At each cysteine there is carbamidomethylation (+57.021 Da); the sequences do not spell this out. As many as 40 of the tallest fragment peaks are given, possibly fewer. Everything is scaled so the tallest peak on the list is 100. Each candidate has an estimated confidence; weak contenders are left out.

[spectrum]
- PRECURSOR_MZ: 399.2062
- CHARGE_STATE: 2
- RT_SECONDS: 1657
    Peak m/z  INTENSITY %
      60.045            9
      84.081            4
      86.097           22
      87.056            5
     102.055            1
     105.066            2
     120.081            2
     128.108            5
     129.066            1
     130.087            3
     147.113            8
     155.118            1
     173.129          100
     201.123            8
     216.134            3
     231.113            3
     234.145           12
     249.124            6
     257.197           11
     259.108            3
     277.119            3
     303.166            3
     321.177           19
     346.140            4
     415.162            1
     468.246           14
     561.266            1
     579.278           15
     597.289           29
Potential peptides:
- SIEFSSK (prob. 98%)
Calculated monoisotopic mass: 796.3967 Da | Intensity explained: 88% | Bonds covered: 5 of 6 | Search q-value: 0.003 | Protein match: Pyridine nucleotide-disulfide oxidoreductase (FUT82_17000, A0A0B7GSM5)
Interpreted peaks: 173.129 a2+, 597.289 y5+, 86.097 immonium L/I, 321.177 y3+, 579.278 y5-H2O+, 468.246 y4+, 234.145 y2+, 60.045 a1+, 147.113 y1+, 201.123 b2+, 249.124 EF-CO internal, 84.081 immonium K-NH3, 216.134 y2-H2O+, 259.108 EF-H2O internal, 130.087 y1-NH3+, 277.119 EF internal, 303.166 y3-H2O+, 120.081 immonium F, 102.055 immonium E

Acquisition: Enzyme used for proteolysis: trypsin. The mass spectrometer used for acquisition was Q Exactive.